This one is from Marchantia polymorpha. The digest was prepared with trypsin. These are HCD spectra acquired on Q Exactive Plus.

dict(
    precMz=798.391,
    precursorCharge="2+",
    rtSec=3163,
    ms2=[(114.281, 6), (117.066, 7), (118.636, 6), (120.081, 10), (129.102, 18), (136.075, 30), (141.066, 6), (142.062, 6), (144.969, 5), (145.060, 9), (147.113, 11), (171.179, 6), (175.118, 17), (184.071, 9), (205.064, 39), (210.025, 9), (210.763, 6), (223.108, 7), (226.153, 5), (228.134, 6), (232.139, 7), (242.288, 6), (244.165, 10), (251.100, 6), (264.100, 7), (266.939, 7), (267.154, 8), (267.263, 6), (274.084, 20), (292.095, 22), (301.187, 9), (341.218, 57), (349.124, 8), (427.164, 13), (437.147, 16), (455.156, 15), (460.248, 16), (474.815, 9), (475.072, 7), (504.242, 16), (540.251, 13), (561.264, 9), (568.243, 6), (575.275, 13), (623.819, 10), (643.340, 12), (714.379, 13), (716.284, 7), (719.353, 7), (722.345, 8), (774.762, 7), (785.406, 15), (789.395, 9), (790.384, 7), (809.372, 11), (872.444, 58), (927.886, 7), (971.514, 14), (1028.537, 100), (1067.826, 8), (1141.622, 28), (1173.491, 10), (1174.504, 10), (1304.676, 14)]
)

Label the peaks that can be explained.
147.113 = y1 +K; 244.165 = y2 +P; 341.218 = y3 +P; 643.340 = y6 +STN; 714.379 = y7 +A; 785.406 = y8 +A; 872.444 = y9 +S; 971.514 = y10 +V; 1028.537 = y11 +G; 1141.622 = y12 +L; 1304.676 = y13 +Y; 205.064 = b2 +M(ox)G; 292.095 = b3 +S; 455.156 = b4 +Y; 568.243 = b5 +L; 129.102 = y1-H2O; 226.153 = y2-H2O; 141.066 = b2-CH4SO; 274.084 = b3-H2O; 437.147 = b4-H2O; 504.242 = b5-CH4SO; 561.264 = b6-CH4SO; 264.100 = a3; 427.164 = a4; 540.251 = a5; 117.066 = int GS-CO; 145.060 = int GS; 223.108 = int SY-CO; 251.100 = int SY; 136.075 = imm(Y)

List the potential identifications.
M(ox)GSYLGVSAASTNPPK (99%)